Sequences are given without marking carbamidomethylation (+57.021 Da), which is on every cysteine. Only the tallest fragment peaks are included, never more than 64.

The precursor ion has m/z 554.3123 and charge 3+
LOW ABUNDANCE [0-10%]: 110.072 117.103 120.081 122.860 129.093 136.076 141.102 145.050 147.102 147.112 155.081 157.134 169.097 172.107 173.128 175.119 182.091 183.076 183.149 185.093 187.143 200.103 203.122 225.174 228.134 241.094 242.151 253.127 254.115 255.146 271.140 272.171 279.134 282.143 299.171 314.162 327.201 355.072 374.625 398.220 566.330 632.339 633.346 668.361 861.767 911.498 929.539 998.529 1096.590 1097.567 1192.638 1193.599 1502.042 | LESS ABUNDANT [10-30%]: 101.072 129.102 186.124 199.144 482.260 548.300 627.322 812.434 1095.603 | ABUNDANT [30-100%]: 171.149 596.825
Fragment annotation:
m/z 175.119: y1 +R
m/z 272.171: y2 +P
m/z 627.322: y6
m/z 314.162: y6^2
m/z 812.434: y8 +GK
m/z 911.498: y9 +V
m/z 998.529: y10 +S
m/z 1095.603: y11 +P
m/z 548.300: y11^2
m/z 1192.638: y12 +P
m/z 596.825: y12^2
m/z 632.339: y13^2 +A
m/z 199.144: b2 +VV
m/z 327.201: b3 +Q
m/z 566.330: b6 +AAP
m/z 255.146: y2-NH3
m/z 171.149: a2
m/z 141.102: internal-AP-CO
m/z 169.097: internal-AP
m/z 172.107: internal-QA-CO
m/z 185.093: internal-PS
m/z 186.124: internal-GK
m/z 200.103: internal-QA
m/z 228.134: internal-VQ
m/z 271.140: internal-QAA
m/z 282.143: internal-PPS
m/z 299.171: internal-VQA
m/z 101.072: immonium Q
Potential peptides:
- VVQAAPPSVGKPSGNPR - 0.99
PTMs: none | Calculated mass: 1659.9057 Da | Intensity explained: 68% | Backbone bonds with an ion: 11 of 16 | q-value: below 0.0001 | Protein: Uncharacterized protein (CHLRE_07g350350v5, A8IU61) | Location: 36-52 | Organism: Chlamydomonas reinhardtii | Residues whose order the peaks leave open: G10-K11, P12-N15

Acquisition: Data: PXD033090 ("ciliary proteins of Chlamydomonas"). Source species: Chlamydomonas reinhardtii. Sample details: strain: 21gr (CC-1690, mt+); genotype: wild type; material: cilia. The digestion used trypsin. The peptide ions were fragmented by HCD; the mass spectrometer was Q Exactive HF.